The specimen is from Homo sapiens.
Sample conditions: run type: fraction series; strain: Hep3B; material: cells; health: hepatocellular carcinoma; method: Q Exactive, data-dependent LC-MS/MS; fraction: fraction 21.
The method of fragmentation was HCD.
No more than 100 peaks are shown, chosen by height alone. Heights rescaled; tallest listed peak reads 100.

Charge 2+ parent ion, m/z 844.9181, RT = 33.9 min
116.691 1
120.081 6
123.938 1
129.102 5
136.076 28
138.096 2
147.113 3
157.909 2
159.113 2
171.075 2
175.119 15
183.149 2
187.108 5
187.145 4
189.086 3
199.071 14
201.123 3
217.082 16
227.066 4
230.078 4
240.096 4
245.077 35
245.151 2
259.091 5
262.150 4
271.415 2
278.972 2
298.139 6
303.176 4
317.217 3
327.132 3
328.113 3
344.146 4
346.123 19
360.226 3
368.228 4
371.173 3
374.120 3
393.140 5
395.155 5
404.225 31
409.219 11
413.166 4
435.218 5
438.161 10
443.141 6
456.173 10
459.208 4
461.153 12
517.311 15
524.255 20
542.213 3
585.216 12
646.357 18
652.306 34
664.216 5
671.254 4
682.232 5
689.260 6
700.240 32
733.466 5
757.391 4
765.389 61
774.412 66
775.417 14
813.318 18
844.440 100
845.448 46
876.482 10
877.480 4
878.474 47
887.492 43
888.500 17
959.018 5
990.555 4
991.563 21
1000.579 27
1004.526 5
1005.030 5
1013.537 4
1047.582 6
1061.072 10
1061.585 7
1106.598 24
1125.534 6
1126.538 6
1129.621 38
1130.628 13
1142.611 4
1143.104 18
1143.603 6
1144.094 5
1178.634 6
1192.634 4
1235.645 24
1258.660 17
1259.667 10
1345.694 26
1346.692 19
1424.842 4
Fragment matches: 175.12 y1+ | 303.18 y2+ | 404.23 y3+ | 517.31 y4+ | 646.36 y5+ | 774.41 y6+ | 887.49 y7+ | 1000.58 y8+ | 1129.62 y9+ | 1258.66 y10+ | 1345.69 y11+ | 245.08 b2+ | 344.15 b3+ | 689.26 b6+ | 757.39 y6-NH3+ | 227.07 b2-H2O+ | 413.17 b4-H2O+ | 542.21 b5-H2O+ | 671.25 b6-H2O+ | 217.08 a2+ | 328.11 int SEE-H2O | 346.12 int SEE | 459.21 int SEEL | 775.42 y6+ isotope | 888.50 y7+ isotope | 1130.63 y9+ isotope | 1259.67 y10+ isotope | 1346.69 y11+ isotope
Best candidate: EDVSEELIQEITQR, almost certain
Intensity explained: 39%
Species: Homo sapiens
Measured neutral mass: 1687.822 Da